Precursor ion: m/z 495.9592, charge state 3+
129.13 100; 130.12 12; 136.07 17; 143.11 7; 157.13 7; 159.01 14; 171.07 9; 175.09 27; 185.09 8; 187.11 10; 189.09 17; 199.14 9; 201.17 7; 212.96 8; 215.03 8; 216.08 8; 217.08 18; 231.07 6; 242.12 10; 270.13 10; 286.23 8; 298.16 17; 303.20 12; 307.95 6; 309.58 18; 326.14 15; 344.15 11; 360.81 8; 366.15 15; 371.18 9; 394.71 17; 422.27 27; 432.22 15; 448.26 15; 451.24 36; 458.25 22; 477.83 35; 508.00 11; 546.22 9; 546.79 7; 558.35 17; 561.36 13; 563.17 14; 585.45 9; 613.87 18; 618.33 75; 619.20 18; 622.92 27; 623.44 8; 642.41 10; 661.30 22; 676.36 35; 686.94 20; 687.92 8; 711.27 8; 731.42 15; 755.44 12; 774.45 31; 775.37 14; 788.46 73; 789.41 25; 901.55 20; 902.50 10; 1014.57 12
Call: LKETLLGLGEEKR, probability 0.99
PTMs: none
Calculated mass: 1484.8562 Da
Mass error: -0.3 ppm
Matched intensity: 45%
Bond coverage: 12 of 12
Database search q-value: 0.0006
Observed mass: 1484.856 Da
Order taken from the database: none
Annotation: 175.09 y1 +R | 303.20 y2 +K | 432.22 y3 +E | 561.36 y4 +E | 618.33 y5 +G | 731.42 y6 +L | 366.15 y6^2 | 788.46 y7 +G | 394.71 y7^2 | 901.55 y8 +L | 451.24 y8^2 | 1014.57 y9 +L | 508.00 y9^2 | 558.35 y10^2 +T | 622.92 y11^2 +E | 686.94 y12^2 +K | 242.12 b2 +LK | 371.18 b3 +E | 585.45 b5 +TL | 755.44 b7 +LG | 157.13 y1-18 | 286.23 y2-17 | 619.20 y5 isotope | 789.41 y7 isotope | 902.50 y8 isotope

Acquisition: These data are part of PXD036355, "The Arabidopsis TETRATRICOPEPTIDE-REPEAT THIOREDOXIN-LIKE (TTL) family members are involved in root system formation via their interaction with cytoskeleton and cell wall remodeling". The sample was prepared from Arabidopsis thaliana. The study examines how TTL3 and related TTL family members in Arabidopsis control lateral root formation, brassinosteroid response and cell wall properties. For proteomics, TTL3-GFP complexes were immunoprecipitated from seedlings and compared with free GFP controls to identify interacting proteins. Conditions of this sample: material: seedlings (2-week-old); extract: anti-GFP immunoprecipitate. enzyme=trypsin. Data acquired on Orbitrap Fusion. Fragment masses are of low resolution, good to about 0.5 m/z.